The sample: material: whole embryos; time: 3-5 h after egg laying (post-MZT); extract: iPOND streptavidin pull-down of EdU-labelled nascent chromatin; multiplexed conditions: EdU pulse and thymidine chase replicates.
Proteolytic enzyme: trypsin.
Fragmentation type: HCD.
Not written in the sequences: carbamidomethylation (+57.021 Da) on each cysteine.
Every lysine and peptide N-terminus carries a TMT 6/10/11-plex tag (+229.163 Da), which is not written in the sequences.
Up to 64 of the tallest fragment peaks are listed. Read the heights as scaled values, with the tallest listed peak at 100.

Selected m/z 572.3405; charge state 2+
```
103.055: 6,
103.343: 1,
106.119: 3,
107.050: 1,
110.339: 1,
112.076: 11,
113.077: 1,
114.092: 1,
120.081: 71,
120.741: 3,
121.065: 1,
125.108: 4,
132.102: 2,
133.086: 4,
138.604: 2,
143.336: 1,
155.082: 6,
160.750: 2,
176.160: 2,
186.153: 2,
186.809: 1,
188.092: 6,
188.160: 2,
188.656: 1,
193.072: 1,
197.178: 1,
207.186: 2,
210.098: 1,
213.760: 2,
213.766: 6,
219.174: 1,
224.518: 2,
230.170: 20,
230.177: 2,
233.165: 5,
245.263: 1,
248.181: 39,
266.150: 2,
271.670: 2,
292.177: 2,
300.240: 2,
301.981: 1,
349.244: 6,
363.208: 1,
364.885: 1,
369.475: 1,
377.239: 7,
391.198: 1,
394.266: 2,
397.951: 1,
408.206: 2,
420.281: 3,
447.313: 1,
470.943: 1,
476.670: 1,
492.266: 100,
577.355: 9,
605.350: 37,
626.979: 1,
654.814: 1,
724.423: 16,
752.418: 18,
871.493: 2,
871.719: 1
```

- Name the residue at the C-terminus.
  It is leucine or isoleucine (L/I).

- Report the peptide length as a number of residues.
  Residue count: 7.

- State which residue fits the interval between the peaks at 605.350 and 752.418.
  With a residue mass of 147.068, phenylalanine (F) matches the gap of 147.068.

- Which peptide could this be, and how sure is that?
  FDLFFIL [high]

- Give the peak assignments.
  114.092: y1-18; 120.081: Imm-F; 132.102: y1; 230.170: whole tag; 349.244: a1; 377.239: b1; 492.266: b2; 577.355: a3; 605.350: b3; 724.423: a4; 752.418: b4